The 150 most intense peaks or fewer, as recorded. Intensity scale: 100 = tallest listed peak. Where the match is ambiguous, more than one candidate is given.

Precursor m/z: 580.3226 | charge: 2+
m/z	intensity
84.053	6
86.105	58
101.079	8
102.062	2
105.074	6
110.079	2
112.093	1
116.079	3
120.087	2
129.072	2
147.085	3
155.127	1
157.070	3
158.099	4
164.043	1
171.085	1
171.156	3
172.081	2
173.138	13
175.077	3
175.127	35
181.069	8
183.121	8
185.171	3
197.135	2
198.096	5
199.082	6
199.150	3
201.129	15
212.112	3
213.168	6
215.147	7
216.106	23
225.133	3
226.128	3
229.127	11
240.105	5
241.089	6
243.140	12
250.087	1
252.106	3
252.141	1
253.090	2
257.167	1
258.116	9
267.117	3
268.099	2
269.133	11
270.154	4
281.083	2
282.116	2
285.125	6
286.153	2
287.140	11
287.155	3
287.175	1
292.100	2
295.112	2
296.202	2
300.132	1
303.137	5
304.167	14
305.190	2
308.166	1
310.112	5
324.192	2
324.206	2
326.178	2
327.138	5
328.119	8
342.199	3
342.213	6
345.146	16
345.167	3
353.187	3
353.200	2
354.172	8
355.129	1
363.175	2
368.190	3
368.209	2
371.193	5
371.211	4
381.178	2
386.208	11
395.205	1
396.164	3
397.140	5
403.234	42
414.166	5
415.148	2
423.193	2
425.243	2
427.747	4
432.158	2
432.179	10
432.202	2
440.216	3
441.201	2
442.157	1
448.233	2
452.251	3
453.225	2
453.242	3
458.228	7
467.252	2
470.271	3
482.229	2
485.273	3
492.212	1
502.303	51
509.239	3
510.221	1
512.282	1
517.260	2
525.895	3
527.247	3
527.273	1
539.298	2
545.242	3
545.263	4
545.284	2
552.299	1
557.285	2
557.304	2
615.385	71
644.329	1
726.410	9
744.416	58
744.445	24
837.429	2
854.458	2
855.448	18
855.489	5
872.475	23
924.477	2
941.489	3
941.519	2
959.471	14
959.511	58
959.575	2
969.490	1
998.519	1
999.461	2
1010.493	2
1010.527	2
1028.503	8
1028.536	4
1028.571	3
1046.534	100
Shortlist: {"ISSQELVVER": 0.99}
Molecular formula: C49H86N14O18
Share of listed intensity explained: 46%
Backbone bonds with an ion: 8 of 9
Neutral mass: 1158.631 Da
Stretches of unproven order: E9-R10
Annotation:
1046.53 → y_9
615.39 → y_5
744.42 → y_6
959.51 → y_8
502.30 → y_4
403.23 → y_3
872.48 → y_7
855.45 → y_7-NH3
304.17 → y_2
386.21 → y_3-NH3
287.14 → y_2-NH3
726.41 → y_6-H2O
458.23 → internal SQEL
371.19 → internal QEL
1028.54 → y_9-H2O
427.75 → y_7-H2O²⁺
545.26 → b_5
485.27 → y_4-NH3
527.25 → b_5-H2O
941.49 → y_8-H2O
286.15 → y_2-H2O
517.26 → a_5

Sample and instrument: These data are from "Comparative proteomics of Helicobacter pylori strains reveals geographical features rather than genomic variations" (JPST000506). The proteins had been digested by trypsin.